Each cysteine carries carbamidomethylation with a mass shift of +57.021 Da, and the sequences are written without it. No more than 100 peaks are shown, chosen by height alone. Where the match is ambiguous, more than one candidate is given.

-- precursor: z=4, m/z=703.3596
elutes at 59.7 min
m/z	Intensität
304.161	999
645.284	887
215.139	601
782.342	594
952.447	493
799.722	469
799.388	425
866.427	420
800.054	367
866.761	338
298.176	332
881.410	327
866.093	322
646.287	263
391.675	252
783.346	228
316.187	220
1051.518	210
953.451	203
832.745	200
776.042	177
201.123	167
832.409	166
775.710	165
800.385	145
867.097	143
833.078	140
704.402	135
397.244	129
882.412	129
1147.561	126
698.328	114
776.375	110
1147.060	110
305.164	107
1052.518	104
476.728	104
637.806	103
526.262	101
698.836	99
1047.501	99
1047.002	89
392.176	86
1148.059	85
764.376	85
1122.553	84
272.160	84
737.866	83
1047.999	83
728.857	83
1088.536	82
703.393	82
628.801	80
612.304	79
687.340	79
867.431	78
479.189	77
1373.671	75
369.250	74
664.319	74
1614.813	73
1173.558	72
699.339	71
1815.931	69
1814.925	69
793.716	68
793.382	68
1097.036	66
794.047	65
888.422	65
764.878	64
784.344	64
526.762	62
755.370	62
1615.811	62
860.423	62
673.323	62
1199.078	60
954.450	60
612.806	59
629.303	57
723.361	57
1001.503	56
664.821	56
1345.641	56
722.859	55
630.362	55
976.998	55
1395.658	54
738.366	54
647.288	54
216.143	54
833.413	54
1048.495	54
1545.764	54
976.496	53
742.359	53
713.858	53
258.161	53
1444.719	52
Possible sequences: {"TLTVATTRPETMLGDTAVAVHPEDER": 0.90}
Modifications: none; Elemental formula: C118H196N34O43S; Calculated monoisotopic mass: 2809.3916 Da; Cleavages seen: 13 of 25; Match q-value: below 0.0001; Source protein: Valine--tRNA ligase (valS, Q1D3Z2)
Ions assigned: 304.161 is y2, 645.284 is y5, 215.139 is b2, 782.342 is y6, 952.447 is y8, 799.722 is y22 3+ 13C, 799.388 is y22 3+, 866.427 is y24 3+ 13C, 800.054 is y22 3+ 13C2, 866.761 is y24 3+ 13C2, 298.176 is b3-H2O, 881.410 is y7, 866.093 is y24 3+, 646.287 is y5 13C, 391.675 is y6 2+, 783.346 is y6 13C, 316.187 is b3, 1051.518 is y9, 953.451 is y8 13C, 832.745 is y23 3+ 13C, 776.042 is y21 3+ 13C, 201.123 is internal TV, 832.409 is y23 3+, 775.710 is y21 3+, 800.385 is y22 3+ 13C3, 867.097 is y24 3+ 13C3, 833.078 is y23 3+ 13C2, 397.244 is b4-H2O, 882.412 is y7 13C, 698.328 is y13 2+, 776.375 is y21 3+ 13C2, 305.164 is y2 13C, 1052.518 is y9 13C, 476.728 is y8 2+, 526.262 is y9 2+, 698.836 is y13 2+ 13C, 392.176 is y6 2+ 13C, 1122.553 is y10, 272.160 is internal TVA, 612.304 is y11 2+, 479.189 is internal HPED, 699.339 is y13 2+ 13C2, 784.344 is y6 13C2, 526.762 is y9 2+ 13C, 954.450 is y8 13C2, 612.806 is y11 2+ 13C, 1395.658 is y13, 647.288 is y5 13C2, 216.143 is b2 13C, 833.413 is y23 3+ 13C3

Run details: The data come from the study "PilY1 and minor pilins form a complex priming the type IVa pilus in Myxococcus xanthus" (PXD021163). Species of origin: Myxococcus xanthus DK 1622. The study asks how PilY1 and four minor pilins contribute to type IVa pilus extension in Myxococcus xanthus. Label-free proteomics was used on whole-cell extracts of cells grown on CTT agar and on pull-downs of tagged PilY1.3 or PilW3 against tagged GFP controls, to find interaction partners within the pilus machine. Conditions of this sample: strain: DK1622 derivative. The peptides come from proteins digested with trypsin. Spectra from Q Exactive.